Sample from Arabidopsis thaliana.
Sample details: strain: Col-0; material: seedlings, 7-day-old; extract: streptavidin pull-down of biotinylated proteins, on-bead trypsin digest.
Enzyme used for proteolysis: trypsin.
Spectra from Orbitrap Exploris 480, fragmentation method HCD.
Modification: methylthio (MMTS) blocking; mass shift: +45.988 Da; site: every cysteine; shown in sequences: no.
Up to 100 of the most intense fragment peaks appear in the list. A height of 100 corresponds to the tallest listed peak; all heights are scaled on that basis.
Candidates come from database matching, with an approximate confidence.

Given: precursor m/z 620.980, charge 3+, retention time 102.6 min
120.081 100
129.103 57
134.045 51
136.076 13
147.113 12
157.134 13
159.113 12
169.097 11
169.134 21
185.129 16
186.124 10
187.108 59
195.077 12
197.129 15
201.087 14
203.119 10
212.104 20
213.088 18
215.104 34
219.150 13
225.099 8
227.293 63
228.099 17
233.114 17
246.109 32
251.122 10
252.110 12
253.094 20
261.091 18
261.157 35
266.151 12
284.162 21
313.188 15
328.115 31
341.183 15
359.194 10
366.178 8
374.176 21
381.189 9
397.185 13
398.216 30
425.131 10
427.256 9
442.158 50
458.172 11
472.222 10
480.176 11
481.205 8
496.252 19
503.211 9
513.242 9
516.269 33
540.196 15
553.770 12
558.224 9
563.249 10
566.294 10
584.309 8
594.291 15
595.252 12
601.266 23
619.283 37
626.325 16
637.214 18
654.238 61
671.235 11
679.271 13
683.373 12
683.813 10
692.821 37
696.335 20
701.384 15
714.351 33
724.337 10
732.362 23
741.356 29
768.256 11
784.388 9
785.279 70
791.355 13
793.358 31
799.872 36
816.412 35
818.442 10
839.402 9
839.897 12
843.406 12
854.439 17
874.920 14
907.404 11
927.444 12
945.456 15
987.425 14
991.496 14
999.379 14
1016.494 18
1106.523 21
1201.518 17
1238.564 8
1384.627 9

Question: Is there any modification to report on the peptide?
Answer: No modifications to list.

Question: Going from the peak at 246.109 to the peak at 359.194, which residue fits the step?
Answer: The gap is 113.085, which matches leucine or isoleucine (L/I), residue mass 113.084.

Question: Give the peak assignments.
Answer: 134.045: y1, 233.114: y2, 516.269: y5, 701.384: y7, 816.412: y8, 945.456: y9, 1016.494: y10, 246.109: b3, 359.194: b4, 619.283: b6, 732.362: b7, 215.104: y2-H2O, 683.373: y7-H2O, 927.444: y9-H2O, 228.099: b3-H2O, 341.183: b4-H2O, 472.222: b5-H2O, 601.266: b6-H2O, 714.351: b7-H2O, 266.151: int PVS-H2O, 284.162: int PVS, 374.176: int IME, 427.256: int ELLA

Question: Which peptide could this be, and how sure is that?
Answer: SGTIMELLAEDGKPVSVD - almost certain

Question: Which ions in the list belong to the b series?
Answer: b3, b4, b6 and b7.